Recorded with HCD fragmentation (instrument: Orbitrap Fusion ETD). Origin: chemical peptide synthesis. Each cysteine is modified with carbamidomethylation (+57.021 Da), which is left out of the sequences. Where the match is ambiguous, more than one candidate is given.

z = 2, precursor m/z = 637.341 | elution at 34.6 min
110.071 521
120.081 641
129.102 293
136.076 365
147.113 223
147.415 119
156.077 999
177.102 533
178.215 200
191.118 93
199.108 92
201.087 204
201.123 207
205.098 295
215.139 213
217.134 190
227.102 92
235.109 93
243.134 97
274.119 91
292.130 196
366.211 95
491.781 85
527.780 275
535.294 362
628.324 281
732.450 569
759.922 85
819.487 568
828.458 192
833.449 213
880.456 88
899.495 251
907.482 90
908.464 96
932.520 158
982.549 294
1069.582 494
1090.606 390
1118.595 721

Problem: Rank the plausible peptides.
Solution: GFSYSPRLPLH
Reliability: 99%

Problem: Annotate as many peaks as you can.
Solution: immonium H = 110.071 | immonium F = 120.081 | immonium Y = 136.076 | y_1+ = 156.077 | a_2+ = 177.102 | b_2+ = 205.098 | internal FS = 235.109 | b_3-H2O+ = 274.119 | b_3+ = 292.130 | y_3+ = 366.211 | y_8++ = 491.781 | y_9++ = 535.294 | y_6+ = 732.450 | y_7+ = 819.487 | b_8+ = 908.464 | y_8+ = 982.549 | y_9+ = 1069.582 | a_10+ = 1090.606 | b_10+ = 1118.595